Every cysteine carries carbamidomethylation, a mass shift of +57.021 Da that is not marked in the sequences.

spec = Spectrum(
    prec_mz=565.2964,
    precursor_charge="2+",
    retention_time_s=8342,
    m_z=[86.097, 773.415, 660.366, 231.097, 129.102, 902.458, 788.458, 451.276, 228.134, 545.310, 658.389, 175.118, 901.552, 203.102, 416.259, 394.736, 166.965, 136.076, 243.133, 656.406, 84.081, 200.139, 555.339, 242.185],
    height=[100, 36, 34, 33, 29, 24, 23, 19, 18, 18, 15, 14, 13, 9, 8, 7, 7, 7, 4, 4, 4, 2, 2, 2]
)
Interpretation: GGLEDLEQIR (confidence 50%); alternatively GGIEDLEQIR (confidence 50%)
Measured neutral mass: 1128.578 Da
Peaks accounted for, taking the likeliest candidate:
- imm(L/I), 86.10
- y6, 773.42
- y7, 902.46
- b3, 228.13
- y4, 545.31
- y5, 658.39
- y1, 175.12
- y3, 416.26
- int LE, 243.13
- a3, 200.14

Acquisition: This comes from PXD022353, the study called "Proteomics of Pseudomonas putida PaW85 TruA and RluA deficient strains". This sample is of Pseudomonas putida KT2440 origin. Recorded for this sample: strain: PaW85 (KT2440 isogenic); material: whole cells; genotype: wild type; medium: M9 glucose + casamino acids; time: mid-log phase. The protease used was trypsin. Instrument = LTQ Orbitrap XL.